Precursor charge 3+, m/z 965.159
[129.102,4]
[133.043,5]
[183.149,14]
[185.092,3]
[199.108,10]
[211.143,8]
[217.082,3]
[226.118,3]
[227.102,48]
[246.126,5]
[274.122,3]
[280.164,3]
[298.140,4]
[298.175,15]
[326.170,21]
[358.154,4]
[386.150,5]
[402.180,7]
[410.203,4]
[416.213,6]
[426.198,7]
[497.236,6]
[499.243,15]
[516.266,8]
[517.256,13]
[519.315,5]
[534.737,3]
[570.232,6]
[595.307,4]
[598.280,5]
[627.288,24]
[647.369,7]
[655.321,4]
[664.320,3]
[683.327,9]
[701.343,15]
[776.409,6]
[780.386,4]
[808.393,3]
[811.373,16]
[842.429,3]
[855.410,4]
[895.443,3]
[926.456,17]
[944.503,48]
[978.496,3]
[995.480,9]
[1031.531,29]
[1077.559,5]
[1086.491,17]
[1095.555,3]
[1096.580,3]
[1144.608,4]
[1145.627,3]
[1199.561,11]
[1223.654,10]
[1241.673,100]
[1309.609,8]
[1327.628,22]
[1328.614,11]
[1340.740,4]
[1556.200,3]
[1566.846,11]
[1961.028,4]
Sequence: KSEATPSPGAC[Carbamidomethyl]LQPEVPLSPAEQATTVK, probability 0.99
Theoretical neutral mass: 2892.4539 Da | Share of listed intensity explained: 89% | Bond coverage: 16 of 27 | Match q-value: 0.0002 | Measured neutral mass: 2892.455 Da | Order not shown by the fragments: K1-A4, P6-S7, P8-G9, P14-E15, P20-A21, A24-K28
Peak labels:
* 1241.673 = y(12)
* 944.503 = y(9)
* 227.102 = int(PE)
* 1031.531 = y(10)
* 627.288 = int(PGAC[Carbamidomethyl]LQ)
* 1327.628 = b(13)
* 326.170 = int(PEV)
* 926.456 = b(10)
* 1086.491 = b(11)
* 499.243 = b(5)-H2O
* 701.343 = b(7)
* 298.175 = int(PLS)
* 183.149 = int(PL-CO)
* 517.256 = b(5)
* 1566.846 = y(15)
* 1199.561 = b(12)
* 199.108 = b(2)-NH3
* 1223.654 = y(12)-H2O
* 683.327 = b(7)-H2O
* 1309.609 = b(13)-H2O
* 211.143 = int(PL)
* 516.266 = y(10)++
* 647.369 = y(6)
* 402.180 = int(C[Carbamidomethyl]LQ)
* 426.198 = int(PAEQ)
* 570.232 = int(PSPGAC[Carbamidomethyl])
* 776.409 = y(7)
* 416.213 = b(4)
* 497.236 = int(PAEQA)
* 386.150 = int(PGAC[Carbamidomethyl])
* 598.280 = int(PAEQAT)
* 519.315 = y(5)
* 246.126 = int(C[Carbamidomethyl]L-CO)
* 133.043 = immonium C(cam)
* 595.307 = int(PLSPAE)
* 298.140 = int(PAE)
* 1144.608 = y(11)
* 410.203 = int(PSPGA)
* 780.386 = b(8)-H2O
* 129.102 = y(1)-H2O
* 655.321 = b(13)-H2O++
* 855.410 = b(9)
* 1340.740 = y(13)
* 185.092 = int(PS)
* 664.320 = b(13)++
* 226.118 = int(QP)
* 274.122 = int(C[Carbamidomethyl]L)
* 280.164 = int(PLS-H2O)
* 534.737 = b(11)-H2O++
* 217.082 = int(SE)

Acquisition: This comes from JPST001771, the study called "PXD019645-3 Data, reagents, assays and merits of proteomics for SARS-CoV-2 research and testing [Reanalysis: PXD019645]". Conditions of this sample: material: cells. The digesting enzyme was trypsin. Acquisition instrument: Orbitrap Fusion Lumos.